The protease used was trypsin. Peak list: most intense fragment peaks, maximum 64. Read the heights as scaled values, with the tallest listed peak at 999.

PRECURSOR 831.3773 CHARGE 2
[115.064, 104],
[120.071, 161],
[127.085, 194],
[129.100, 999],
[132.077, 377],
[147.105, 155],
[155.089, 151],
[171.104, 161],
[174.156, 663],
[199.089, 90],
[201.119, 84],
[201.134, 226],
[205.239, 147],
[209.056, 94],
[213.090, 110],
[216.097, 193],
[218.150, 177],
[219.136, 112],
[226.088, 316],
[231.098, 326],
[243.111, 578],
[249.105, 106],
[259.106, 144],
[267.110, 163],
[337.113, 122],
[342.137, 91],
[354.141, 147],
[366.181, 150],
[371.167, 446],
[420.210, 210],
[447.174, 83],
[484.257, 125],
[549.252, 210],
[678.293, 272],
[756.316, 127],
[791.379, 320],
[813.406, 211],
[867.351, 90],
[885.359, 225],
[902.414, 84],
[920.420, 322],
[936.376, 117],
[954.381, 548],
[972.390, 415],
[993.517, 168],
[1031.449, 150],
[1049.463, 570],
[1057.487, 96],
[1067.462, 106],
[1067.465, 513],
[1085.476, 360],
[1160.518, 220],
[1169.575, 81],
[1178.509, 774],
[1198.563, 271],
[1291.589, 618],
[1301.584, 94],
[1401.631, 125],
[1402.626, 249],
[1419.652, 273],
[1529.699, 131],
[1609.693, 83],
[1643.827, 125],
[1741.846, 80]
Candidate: NQQLEEELEESDAK
Estimated probability: 99%
Modified residues: none
Elemental formula: C67H108N18O31
Calculated monoisotopic mass: 1660.7428 Da
Intensity explained: 38%
Bonds covered: 10 of 13
Neutral mass: 1660.740 Da
Labelled peaks: y2 218.150, y4 420.210, y5 549.252, y6 678.293, y7 791.379, y8 920.420, y9 1049.463, y10 1178.509, y11 1291.589, y12 1419.652, b2 243.111, b3 371.167, b4 484.257, y8-18 902.414, y9-18 1031.449, y12-18 1401.631, y12-17 1402.626, y13-18 1529.699, b3-17 354.141